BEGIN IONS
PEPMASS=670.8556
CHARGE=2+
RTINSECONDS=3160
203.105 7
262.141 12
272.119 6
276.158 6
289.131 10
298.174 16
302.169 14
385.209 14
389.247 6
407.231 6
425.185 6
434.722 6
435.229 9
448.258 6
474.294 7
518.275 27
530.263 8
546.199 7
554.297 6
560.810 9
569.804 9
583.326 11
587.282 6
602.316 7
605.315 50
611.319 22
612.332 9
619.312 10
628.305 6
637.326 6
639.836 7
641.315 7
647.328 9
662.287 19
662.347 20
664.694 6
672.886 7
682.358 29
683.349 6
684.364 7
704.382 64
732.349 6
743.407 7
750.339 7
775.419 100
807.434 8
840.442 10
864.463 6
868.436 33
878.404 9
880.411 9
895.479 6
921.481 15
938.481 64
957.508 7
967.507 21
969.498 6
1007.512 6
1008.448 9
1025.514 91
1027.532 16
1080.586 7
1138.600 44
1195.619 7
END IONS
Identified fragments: 775.419: y7 | 1025.514: y9 | 938.481: y8 | 704.382: y6 | 605.315: y5 | 1138.600: y10 | 518.275: y4 | 611.319: y11-18^2 | 662.347: parent-17^2 | 298.174: b3-18 | 385.209: b4-18 | 302.169: int(TLS) | 619.312: b6-18 | 569.804: y10^2 | 203.105: b2 | 1007.512: y9-18 | 276.158: y2 | 637.326: b6
Rank 1: TTLSYAVSELEK
ID confidence: confident, 99%
Chemical formula: C59H97N13O22
Calculated monoisotopic mass: 1339.6871 Da
Share of listed intensity explained: 57%
Bonds covered: 8 of 11
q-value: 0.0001
Residues whose order the peaks leave open: E9-L10, E11-K12

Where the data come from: The specimen is from Adineta vaga. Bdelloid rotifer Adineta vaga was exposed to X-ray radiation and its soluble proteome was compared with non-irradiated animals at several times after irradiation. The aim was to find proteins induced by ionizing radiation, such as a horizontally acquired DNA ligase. Conditions of this sample: material: whole animal soluble protein extract. The proteins had been digested by trypsin. Instrument used: timsTOF Pro.